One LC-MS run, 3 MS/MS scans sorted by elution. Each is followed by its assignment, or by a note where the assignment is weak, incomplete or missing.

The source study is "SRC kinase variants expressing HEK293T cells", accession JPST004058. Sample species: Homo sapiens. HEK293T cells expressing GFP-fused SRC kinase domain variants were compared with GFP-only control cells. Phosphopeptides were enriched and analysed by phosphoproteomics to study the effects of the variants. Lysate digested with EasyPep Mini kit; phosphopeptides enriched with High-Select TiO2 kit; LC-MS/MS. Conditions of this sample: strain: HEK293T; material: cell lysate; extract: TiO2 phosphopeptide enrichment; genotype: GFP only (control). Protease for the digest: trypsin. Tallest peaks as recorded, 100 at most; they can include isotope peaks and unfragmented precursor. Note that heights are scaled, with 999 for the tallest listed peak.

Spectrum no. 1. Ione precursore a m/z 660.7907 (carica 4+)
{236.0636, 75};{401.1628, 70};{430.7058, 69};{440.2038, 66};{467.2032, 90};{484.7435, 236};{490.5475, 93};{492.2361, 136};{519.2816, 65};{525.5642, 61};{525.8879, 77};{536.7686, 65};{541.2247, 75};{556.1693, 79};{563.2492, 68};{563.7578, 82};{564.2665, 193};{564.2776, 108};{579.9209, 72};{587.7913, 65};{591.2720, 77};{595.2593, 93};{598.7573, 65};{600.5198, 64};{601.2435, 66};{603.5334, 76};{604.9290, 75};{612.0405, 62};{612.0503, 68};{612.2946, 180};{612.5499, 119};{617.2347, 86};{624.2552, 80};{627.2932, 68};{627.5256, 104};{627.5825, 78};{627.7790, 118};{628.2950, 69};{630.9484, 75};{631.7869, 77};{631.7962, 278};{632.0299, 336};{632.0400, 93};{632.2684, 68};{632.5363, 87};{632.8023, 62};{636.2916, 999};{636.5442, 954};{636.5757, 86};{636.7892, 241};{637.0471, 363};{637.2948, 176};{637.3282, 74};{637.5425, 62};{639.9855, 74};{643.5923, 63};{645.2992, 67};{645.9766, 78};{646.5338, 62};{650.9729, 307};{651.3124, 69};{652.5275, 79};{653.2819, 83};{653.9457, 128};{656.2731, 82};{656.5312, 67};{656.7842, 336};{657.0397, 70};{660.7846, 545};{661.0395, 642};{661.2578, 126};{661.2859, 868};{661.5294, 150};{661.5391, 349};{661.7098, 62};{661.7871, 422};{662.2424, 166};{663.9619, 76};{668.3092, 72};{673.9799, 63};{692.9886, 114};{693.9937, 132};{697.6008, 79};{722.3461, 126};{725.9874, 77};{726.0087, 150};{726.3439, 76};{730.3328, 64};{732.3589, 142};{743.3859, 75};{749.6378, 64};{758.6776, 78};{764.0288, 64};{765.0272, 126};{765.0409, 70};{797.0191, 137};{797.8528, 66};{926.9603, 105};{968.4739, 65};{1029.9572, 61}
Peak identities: 636.2916 = prec-H3PO4++++ | 636.5442 = prec-H3PO4++++ iso1 | 661.2859 = prec++++ iso2 | 661.0395 = prec++++ iso1 | 660.7846 = prec++++ | 661.5391 = prec++++ iso3 | 632.0299 = y22++++ | 650.9729 = y17+++ | 636.7892 = prec-H3PO4++++ iso2 | 484.7435 = y8++ | 722.3461 = y13-H3PO4++ | 926.9603 = y17-H3PO4++ | 541.2247 = b10-H2O++ | 651.3124 = y17+++ iso1 | 656.5312 = prec-NH3++++ | 598.7573 = b11++ | 968.4739 = y8
Match: DHNVGS[+79.9663]PPKSPTHAS[+79.9663]PQHTQTEK
ID confidence: 50%
Not ruled out: DHNVGS[+79.9663]PPKS[+79.9663]PTHASPQHTQTEK (20%); DHNVGSPPKS[+79.9663]PTHAS[+79.9663]PQHTQTEK (15%)

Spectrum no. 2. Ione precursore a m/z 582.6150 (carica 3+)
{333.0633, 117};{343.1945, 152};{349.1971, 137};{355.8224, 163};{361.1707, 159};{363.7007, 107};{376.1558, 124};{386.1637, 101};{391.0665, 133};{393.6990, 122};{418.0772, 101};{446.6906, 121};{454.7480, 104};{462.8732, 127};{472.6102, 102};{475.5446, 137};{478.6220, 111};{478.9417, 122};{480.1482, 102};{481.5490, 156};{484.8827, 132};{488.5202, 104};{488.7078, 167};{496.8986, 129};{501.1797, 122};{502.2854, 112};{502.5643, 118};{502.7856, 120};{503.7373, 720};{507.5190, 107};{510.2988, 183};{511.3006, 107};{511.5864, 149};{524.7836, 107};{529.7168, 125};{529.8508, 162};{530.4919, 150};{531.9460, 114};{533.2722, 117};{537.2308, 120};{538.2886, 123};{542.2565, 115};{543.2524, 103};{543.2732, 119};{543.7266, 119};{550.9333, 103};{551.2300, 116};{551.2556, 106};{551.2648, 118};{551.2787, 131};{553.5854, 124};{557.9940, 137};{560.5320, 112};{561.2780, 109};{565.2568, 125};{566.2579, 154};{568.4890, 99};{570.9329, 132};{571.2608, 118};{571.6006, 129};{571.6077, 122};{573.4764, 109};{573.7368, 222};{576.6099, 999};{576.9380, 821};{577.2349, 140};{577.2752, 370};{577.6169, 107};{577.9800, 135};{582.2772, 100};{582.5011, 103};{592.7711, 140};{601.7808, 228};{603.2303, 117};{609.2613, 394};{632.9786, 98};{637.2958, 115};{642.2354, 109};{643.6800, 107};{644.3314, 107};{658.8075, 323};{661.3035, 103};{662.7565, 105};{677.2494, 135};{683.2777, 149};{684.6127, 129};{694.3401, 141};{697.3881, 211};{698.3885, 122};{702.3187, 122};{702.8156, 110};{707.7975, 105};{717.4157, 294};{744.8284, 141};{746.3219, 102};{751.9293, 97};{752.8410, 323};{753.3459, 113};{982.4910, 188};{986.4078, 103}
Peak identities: 576.6099 = prec-H2O+++ | 609.2613 = y5 | 752.8410 = y13++ | 658.8075 = y11++ | 601.7808 = y10++ | 982.4910 = b9-H2O | 343.1945 = b3 | 592.7711 = y10-H2O++ | 702.3187 = y12++ | 542.2565 = y9-H2O++ | 753.3459 = y13++ iso1 | 702.8156 = y12++ iso1 | 551.2556 = y9++ | 746.3219 = y6
Match: QLTSNTVQQHPST[+79.9663]PK
ID confidence: 65%
Not ruled out: QLTSNTVQQHPS[+79.9663]TPK (35%)

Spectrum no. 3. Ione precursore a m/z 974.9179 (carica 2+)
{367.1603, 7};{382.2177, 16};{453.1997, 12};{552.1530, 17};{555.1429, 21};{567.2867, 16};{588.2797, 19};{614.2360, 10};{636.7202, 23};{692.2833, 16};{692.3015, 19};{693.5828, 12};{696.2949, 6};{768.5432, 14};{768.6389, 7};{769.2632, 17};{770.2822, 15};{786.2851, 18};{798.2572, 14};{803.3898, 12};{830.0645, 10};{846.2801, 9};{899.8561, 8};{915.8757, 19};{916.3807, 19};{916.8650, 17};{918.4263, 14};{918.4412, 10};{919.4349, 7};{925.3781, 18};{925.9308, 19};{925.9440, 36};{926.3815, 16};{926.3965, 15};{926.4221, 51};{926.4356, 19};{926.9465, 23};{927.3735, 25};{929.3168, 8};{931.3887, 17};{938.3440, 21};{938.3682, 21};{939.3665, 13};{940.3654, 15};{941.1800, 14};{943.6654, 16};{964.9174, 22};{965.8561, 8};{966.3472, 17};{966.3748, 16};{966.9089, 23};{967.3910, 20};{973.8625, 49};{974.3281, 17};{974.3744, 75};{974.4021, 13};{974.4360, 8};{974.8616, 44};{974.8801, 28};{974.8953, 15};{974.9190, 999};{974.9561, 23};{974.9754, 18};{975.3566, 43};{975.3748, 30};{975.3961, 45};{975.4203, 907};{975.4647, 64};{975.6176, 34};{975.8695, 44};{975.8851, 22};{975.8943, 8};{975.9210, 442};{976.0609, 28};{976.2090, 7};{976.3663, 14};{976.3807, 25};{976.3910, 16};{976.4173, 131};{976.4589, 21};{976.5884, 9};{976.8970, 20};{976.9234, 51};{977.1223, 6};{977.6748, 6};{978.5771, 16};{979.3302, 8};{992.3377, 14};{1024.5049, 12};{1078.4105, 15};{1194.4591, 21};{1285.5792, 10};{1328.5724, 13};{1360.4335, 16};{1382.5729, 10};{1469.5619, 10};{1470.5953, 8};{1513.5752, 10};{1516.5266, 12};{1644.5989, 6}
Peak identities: 974.9190 = prec++ | 925.9308 = prec-H3PO4++ | 567.2867 = b6 | 918.4263 = y7 | 803.3898 = y6 | 1469.5619 = y12 | 1382.5729 = y11 | 919.4349 = y7 iso1
Match: [-17.0265]-QPTVASPAES[+79.9663]DEENRQK
ID confidence: 75%
Not ruled out: [-17.0265]-QPTVAS[+79.9663]PAESDEENRQK (10%)